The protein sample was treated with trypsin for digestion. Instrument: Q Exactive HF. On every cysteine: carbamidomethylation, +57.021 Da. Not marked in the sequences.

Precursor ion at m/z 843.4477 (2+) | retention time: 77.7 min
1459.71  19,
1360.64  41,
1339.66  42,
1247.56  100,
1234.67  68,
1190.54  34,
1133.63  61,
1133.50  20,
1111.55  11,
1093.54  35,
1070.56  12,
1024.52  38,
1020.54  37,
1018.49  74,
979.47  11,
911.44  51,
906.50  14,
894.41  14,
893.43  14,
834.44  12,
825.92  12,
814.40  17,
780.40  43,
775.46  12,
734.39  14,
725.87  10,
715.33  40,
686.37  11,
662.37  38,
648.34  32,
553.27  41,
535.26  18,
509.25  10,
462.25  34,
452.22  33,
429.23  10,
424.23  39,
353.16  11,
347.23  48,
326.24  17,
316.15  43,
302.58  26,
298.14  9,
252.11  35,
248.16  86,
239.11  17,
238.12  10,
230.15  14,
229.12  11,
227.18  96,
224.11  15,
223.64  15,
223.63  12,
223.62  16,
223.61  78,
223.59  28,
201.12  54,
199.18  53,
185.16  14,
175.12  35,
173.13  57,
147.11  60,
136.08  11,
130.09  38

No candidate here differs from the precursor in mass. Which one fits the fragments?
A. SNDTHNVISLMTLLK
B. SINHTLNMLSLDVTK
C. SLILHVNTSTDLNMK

B

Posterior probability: 0.99
Labelled peaks: 130.09 is y(1)-NH3; 147.11 is y(1); 173.13 is a(2); 201.12 is b(2); 224.11 is internal NH-CO; 229.12 is internal LD; 230.15 is y(2)-H2O; 239.11 is internal HT; 248.16 is y(2); 252.11 is internal NH; 298.14 is b(3)-NH3; 316.15 is internal SLD; 347.23 is y(3); 353.16 is internal NHT; 424.23 is a(4); 429.23 is internal LSLD; 452.22 is b(4); 462.25 is y(4); 535.26 is b(5)-H2O; 553.27 is b(5); 648.34 is b(6)-H2O; 662.37 is y(6); 686.37 is y(12) 2+; 734.39 is y(13)-H2O 2+; 775.46 is y(7); 780.40 is b(7); 834.44 is parent-H2O 2+; 893.43 is b(8)-H2O; 894.41 is b(8)-NH3; 906.50 is y(8); 911.44 is b(8); 1020.54 is y(9); 1024.52 is b(9); 1093.54 is b(10)-H2O; 1111.55 is b(10); 1133.63 is y(10); 1234.67 is y(11); 1339.66 is b(12)